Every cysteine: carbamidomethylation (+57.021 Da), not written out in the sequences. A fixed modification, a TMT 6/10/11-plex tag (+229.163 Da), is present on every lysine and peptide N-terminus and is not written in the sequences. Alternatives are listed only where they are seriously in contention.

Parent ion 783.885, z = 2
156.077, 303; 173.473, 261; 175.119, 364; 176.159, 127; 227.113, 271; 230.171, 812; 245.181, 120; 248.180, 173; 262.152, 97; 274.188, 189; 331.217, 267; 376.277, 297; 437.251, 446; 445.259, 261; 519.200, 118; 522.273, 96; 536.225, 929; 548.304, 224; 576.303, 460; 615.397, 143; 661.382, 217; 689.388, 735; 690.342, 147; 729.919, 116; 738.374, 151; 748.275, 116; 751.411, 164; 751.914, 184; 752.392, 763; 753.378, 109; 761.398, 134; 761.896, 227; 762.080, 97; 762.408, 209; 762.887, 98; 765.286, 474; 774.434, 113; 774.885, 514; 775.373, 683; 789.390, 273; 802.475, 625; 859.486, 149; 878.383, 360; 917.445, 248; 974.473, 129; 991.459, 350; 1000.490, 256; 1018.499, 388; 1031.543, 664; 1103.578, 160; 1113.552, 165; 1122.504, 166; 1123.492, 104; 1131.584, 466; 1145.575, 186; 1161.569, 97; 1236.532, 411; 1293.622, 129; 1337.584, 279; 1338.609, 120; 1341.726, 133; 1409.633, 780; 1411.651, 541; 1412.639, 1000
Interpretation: TNMLLGGDNCSR (confidence 0.99)
Molecular formula: C59[13C]4H108N19[15N]O22S2 | Matched intensity: 46% | Bond coverage: 10 of 11 | Organism: Chlamydomonas reinhardtii | Order not shown by the fragments: G7-D8
Assigned peaks: 175.119: y1 +R, 262.152: y2 +S, 536.225: y4 +NC, 765.286: y7 +GGD, 878.383: y8 +L, 991.459: y9 +L, 1122.504: y10 +M, 1236.532: y11 +N, 331.217: b1 +T, 445.259: b2 +N, 576.303: b3 +M, 689.388: b4 +L, 802.475: b5 +L, 859.486: b6 +G, 1031.543: b8 +GD, 1145.575: b9 +N, 519.200: y4-NH3, 748.275: y7-NH3, 548.304: a3, 774.885: p-H2O 2+, 775.373: p-NH3 2+, 230.171: whole tag

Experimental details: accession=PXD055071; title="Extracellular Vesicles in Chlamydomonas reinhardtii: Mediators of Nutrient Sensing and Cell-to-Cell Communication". Taxon: Chlamydomonas reinhardtii. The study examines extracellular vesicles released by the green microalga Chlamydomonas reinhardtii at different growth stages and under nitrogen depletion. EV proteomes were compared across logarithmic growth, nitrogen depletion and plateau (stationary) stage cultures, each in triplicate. Experimental condition: material: extracellular vesicles from culture medium. Protease: trypsin. Fragment spectra were generated by HCD and measured on Orbitrap Fusion.